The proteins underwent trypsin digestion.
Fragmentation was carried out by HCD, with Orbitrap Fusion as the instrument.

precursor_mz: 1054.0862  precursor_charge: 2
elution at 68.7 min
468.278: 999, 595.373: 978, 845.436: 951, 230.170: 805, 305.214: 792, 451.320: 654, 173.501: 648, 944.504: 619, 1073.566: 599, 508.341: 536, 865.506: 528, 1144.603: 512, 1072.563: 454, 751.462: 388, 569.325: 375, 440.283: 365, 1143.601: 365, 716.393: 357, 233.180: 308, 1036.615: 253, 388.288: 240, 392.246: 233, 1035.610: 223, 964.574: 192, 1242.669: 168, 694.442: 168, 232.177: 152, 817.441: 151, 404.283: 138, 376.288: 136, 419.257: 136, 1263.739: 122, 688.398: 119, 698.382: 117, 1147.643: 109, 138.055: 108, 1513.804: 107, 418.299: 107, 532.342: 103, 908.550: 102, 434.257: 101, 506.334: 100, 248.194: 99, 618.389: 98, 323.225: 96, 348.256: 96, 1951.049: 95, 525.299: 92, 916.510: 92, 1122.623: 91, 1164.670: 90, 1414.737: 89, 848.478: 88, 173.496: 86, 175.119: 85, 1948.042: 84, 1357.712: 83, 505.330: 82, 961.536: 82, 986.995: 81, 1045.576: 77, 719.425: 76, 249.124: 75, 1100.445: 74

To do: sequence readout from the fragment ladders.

With a charge of 2+, the precursor at m/z 1054.0862 amounts to 2106.158 Da as a neutral molecule.

The y series is read from the C-terminus and starts from water plus a proton (19.018):
y1 451.320: +432.302 = K(+304.21)
y2 508.341: +57.021 = G
y3 595.373: +87.032 = S
y4 694.442: +99.069 = V
y5 751.462: +57.020 = G
y6 865.506: +114.044 = N
y7 964.574: +99.068 = V
y8 1035.610: +71.036 = A
Step from the final y ion to the whole peptide (MH+): 1071.56 = unidentified residues

Starting from a proton (1.007), the b series reads from the N-terminus:
b1 468.278: +467.271 = Y with the terminal +304.21
b2 569.325: +101.047 = T
b3 716.393: +147.068 = F
b4 845.436: +129.043 = E
b5 944.504: +99.068 = V
b6 1072.563: +128.059 = Q
b7 1143.601: +71.038 = A
b8 1242.669: +99.068 = V

Peptide match [+304.2071]-YTFEVQAVNGVSGK[+304.2071]; calc. mass 2106.161 Da.

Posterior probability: 99%
Fragment annotation: 249.124 int(TF), 305.214 tag ion, 440.283 a1, 451.320 y1, 468.278 b1, 508.341 y2, 569.325 b2, 595.373 y3, 688.398 a3, 694.442 y4, 698.382 b3-H2O, 716.393 b3, 751.462 y5, 817.441 a4, 845.436 b4, 848.478 y6-NH3, 865.506 y6, 916.510 a5, 944.504 b5, 964.574 y7, 1035.610 y8, 1036.615 y8 13C, 1045.576 precursor-NH3++, 1072.563 b6, 1073.566 b6 13C, 1143.601 b7, 1144.603 b7 13C, 1242.669 b8